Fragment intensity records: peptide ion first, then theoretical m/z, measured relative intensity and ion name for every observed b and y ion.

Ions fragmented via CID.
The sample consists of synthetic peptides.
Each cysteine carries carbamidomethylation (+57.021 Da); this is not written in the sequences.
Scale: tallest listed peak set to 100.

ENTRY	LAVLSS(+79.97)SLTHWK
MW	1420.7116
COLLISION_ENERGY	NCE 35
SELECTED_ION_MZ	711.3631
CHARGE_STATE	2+
mz	RelativeIntensity	annotation
684.383	100	y5+
619.302	63	y10++
654.821	62	y11++
284.197	57	b3+
569.768	57	y9++
1025.445	52	y8+
938.413	47	y7+
470.251	43	y3+
771.415	38	y6+
571.299	31	y4+
333.192	30	y2+
1089.534	27	b10+
1138.529	27	y9+
397.281	26	b4+
484.313	26	b5+
651.311	16	b6+
738.343	13	b7+
1275.613	12	b11+
386.211	11	y6++
513.226	8	y8++
1237.598	6	y10+
851.427	3	b8+
545.271	2	b10++
1308.635	2	y11+
952.475	1	b9+
END

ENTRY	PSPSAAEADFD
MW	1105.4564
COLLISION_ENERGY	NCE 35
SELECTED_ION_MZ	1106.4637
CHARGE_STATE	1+
mz	RelativeIntensity	annotation
973.426	100	b10+
826.358	79	b9+
922.379	77	y9+
711.331	32	b8+
640.294	24	b7+
511.251	14	b6+
738.294	6	y7+
440.214	5	b5+
667.257	4	y6+
1009.411	4	y10+
596.220	3	y5+
369.177	1	b4+
825.326	1	y8+
END

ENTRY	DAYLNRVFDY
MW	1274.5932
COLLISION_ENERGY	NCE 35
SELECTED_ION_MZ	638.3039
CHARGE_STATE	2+
mz	RelativeIntensity	annotation
832.431	100	b7+
979.500	75	b8+
444.177	44	y3+
813.389	44	y6+
733.363	41	b6+
297.108	40	y2+
545.272	40	y8++
547.767	36	b9++
926.473	30	y7+
1094.526	29	b9+
543.245	27	y4+
350.135	26	b3+
699.346	18	y5+
463.219	14	b4+
407.198	12	y6++
490.253	8	b8++
577.262	8	b5+
580.790	8	y9++
1089.536	7	y8+
416.719	5	b7++
182.081	4	y1+
367.185	3	b6++
187.071	1	b2+
END

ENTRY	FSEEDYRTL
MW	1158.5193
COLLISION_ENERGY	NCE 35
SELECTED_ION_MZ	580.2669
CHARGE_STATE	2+
mz	RelativeIntensity	annotation
925.426	100	y7+
796.384	92	y6+
667.341	90	y5+
552.314	89	y4+
389.251	56	y3+
514.720	45	b8++
927.384	38	b7+
235.108	34	b2+
608.220	34	b5+
493.193	29	b4+
1012.458	29	y8+
233.150	21	y2+
463.217	16	y7++
364.150	11	b3+
506.733	11	y8++
771.283	11	b6+
464.196	8	b7++
1028.432	8	b8+
334.174	2	y5++
END